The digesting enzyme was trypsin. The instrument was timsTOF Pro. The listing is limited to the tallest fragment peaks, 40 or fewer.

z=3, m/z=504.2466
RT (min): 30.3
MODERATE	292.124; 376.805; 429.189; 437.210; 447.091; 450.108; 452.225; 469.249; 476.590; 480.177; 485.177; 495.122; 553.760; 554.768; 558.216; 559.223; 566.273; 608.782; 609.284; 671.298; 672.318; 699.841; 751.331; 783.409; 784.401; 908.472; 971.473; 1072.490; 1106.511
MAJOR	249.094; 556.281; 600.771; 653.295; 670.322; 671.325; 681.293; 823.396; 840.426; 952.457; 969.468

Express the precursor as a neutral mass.
Subtract 1.00728 from the m/z and multiply the result by 3: 1509.718 Da.

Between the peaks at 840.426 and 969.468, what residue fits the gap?
Gap 129.042: glutamate (E), residue mass 129.043.

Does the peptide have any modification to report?
No modification to report.

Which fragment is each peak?
469.25 is y_3 | 556.28 is y_4 | 670.32 is y_5 | 783.41 is y_6 | 840.43 is y_7 | 969.47 is y_8 | 452.23 is y_3-NH3 | 609.28 is y_10-NH3 2+ | 653.30 is b_5-H2O | 823.40 is b_7-H2O | 292.12 is internal YQ | 437.21 is internal HEGI

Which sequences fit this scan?
IYQHEGINSFFR
Confidence: confident

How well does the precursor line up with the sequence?
The theoretical value, m/z 504.2528, yields a relative error of -12.2 ppm.